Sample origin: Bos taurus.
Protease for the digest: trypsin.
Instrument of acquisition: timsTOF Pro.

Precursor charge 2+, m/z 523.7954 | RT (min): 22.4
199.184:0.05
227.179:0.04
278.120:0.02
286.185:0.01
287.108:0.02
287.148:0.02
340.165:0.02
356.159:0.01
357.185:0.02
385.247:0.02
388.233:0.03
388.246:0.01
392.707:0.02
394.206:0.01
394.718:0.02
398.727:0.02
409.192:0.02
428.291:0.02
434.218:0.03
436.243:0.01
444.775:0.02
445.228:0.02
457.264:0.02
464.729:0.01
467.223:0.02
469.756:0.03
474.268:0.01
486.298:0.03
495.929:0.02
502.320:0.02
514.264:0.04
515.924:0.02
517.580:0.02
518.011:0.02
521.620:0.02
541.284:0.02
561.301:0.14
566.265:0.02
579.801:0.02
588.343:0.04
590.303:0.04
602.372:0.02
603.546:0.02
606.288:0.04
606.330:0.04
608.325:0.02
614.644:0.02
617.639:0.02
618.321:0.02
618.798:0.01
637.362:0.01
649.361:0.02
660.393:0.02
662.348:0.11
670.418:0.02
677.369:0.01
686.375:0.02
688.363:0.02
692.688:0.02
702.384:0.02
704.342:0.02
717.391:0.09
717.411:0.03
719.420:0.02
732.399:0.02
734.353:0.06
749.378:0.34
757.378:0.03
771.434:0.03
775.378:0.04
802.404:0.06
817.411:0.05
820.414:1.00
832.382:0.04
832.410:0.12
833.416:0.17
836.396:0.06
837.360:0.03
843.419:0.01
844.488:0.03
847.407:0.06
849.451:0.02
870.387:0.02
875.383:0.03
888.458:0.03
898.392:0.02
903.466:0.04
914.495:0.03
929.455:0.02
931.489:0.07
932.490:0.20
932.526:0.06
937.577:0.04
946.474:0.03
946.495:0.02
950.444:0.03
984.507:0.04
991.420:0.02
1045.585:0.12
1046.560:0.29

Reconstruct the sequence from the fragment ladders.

Precursor record: m/z 523.7954 | charge 2+ | neutral mass 1045.576 Da.

y fragments, read from the C-terminus, starting with one water and one proton (19.018):
y? 474.268: +455.250 = a gap, left open
y? 561.301: +87.033 = S
y? 662.348: +101.047 = T
y? 749.378: +87.030 = S
y? 820.414: +71.036 = A
What remains between the final y ion and the whole peptide (MH+)? 226.17 = possibly L/I + L/I

Here is the b series, read from the N-terminus and starting from a proton (1.007):
b2 227.179: +226.172 = possibly L/I + L/I
b4 385.247: +158.068 = a gap that may be A + S, or G + T (this step gives no order)
b5 486.298: +101.051 = T

Reading, N- to C-terminus: [gap 226.172]ASTS[gap 455.250] (unresolved stretches are given as masses).

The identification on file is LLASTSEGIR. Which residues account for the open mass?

- LL: calculated 226.168, observed 226.172
- EGIR: calculated 455.249, observed 455.250
Peptide mass: 1045.577 Da (calculated).

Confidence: 0.95
Annotated peaks:
199.184  a2+
227.179  b2+
385.247  b4+
474.268  y4+
486.298  b5+
561.301  y5+
662.348  y6+
749.378  y7+
802.404  y8-H2O+
820.414  y8+